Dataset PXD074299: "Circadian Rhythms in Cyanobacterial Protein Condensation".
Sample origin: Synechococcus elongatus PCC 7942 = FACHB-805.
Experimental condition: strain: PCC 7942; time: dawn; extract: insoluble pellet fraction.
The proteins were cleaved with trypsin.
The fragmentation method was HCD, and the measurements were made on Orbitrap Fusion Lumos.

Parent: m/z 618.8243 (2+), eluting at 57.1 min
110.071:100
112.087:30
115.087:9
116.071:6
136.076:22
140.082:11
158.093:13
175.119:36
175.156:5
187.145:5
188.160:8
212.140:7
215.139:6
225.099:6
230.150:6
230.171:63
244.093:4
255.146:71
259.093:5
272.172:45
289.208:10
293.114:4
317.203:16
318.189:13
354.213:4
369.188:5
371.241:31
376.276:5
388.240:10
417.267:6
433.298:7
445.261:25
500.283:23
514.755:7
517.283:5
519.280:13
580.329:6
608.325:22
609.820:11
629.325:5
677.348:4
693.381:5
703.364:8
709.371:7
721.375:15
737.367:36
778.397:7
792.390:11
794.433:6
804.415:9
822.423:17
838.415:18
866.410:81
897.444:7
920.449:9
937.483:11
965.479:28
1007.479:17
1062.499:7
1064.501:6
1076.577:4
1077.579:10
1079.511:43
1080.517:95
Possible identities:
#1 [TMT6plex]-SQYEEVPR (prob. 99%)
Mods: a TMT 6/10/11-plex tag on the N-terminus; Theoretical neutral mass: 1235.6349 Da; Mass error: -0.7 ppm; Backbone bonds with an ion: 7 of 7; Protein match: Elongation factor G (fusA, Q31PV4); Protein positions: 673-680; Observed mass: 1235.634 Da; Order not shown by the fragments: none
Explained peaks:
110.071:100 "unknown"
112.087:30 "imm. R-NH3"
115.087:9 "unknown"
116.071:6 "unknown"
136.076:22 "imm. Y"
140.082:11 "unknown"
158.093:13 "y1-NH3"
175.119:36 "y1"
175.156:5 "unknown"
187.145:5 "unknown"
188.160:8 "unknown"
212.140:7 "unknown"
215.139:6 "unknown"
225.099:6 "unknown"
230.150:6 "unknown"
230.171:63 "intact tag"
244.093:4 "unknown"
255.146:71 "y2-NH3"
259.093:5 "int EE"
272.172:45 "y2"
289.208:10 "a1"
293.114:4 "int YE"
317.203:16 "b1"
318.189:13 "unknown"
354.213:4 "y3-NH3"
369.188:5 "unknown"
371.241:31 "y3"
376.276:5 "unknown"
388.240:10 "unknown"
417.267:6 "a2"
433.298:7 "unknown"
445.261:25 "b2"
500.283:23 "y4"
514.755:7 "unknown"
517.283:5 "unknown"
519.280:13 "unknown"
580.329:6 "a3"
608.325:22 "b3"
609.820:11 "parent-H2O 2+"
629.325:5 "y5"
677.348:4 "unknown"
693.381:5 "unknown"
703.364:8 "unknown"
709.371:7 "a4"
721.375:15 "unknown"
737.367:36 "b4"
778.397:7 "unknown"
792.390:11 "y6"
794.433:6 "unknown"
804.415:9 "unknown"
822.423:17 "unknown"
838.415:18 "a5"
866.410:81 "b5"
897.444:7 "unknown"
920.449:9 "y7"
937.483:11 "a6"
965.479:28 "b6"
1007.479:17 "unknown"
1062.499:7 "unknown"
1064.501:6 "unknown"
1076.577:4 "unknown"
1077.579:10 "unknown"
1079.511:43 "unknown"
1080.517:95 "unknown"